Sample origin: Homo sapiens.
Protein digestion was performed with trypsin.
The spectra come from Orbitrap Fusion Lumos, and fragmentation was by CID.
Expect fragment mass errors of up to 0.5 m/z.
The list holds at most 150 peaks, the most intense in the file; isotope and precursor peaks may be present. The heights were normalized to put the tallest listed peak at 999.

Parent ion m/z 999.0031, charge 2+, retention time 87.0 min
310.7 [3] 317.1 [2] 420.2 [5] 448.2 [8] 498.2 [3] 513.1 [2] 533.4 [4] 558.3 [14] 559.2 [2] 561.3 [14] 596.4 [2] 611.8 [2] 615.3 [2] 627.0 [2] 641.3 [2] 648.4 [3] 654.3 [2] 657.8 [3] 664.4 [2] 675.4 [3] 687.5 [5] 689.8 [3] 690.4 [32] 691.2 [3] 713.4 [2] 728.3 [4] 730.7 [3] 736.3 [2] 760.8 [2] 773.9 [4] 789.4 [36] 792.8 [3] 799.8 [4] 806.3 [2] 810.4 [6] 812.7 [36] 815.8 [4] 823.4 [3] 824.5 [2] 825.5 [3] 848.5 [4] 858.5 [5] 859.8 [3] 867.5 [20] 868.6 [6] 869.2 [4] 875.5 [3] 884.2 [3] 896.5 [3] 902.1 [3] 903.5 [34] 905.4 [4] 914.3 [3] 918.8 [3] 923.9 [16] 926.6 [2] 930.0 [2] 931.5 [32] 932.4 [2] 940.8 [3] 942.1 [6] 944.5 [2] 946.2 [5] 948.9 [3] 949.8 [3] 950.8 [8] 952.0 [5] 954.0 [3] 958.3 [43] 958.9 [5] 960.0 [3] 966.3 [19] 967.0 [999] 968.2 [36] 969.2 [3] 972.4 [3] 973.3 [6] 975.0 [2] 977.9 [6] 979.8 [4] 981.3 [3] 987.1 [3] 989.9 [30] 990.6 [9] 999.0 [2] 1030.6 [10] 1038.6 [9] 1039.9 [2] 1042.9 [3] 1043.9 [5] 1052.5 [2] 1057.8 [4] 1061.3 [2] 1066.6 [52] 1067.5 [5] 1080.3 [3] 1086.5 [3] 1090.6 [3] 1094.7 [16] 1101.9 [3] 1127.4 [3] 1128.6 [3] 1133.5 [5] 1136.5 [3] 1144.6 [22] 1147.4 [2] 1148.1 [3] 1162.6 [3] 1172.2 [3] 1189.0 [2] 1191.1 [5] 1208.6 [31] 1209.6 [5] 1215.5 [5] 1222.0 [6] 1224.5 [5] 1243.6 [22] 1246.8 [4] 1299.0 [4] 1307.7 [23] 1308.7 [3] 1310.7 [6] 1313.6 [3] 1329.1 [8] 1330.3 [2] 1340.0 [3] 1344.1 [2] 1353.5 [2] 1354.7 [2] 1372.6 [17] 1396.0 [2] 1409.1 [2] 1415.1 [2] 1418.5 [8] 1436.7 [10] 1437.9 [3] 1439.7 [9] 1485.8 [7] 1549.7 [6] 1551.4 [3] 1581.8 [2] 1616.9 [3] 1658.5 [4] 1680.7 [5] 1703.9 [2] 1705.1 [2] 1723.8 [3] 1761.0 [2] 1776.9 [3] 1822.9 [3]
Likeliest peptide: [+229.1629]-SMLEVNYPM[+15.9949]ENGIVR
Chance of being right: 90%
Not ruled out: none
Modified residues: a TMT 6/10/11-plex tag on the N-terminus and oxidation on M9
Calculated mass: 1995.9961 Da
Mass error: -2.2 ppm
Intensity explained: 14%
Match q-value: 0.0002
Protein: Actin-related protein 2 (ACTR2, P61160)
Position in protein: 66-80
Fragment annotation:
ion	m/z
b(4)	690.4
b(5)	789.4
b(6)	903.5
y(8)	931.5
y(8) 13C	932.4
p-H2O 2+	989.9
b(7)	1066.6
b(7) 13C	1067.5
y(10)	1208.6
y(10) 13C	1209.6
y(11)	1307.7
y(11) 13C	1308.7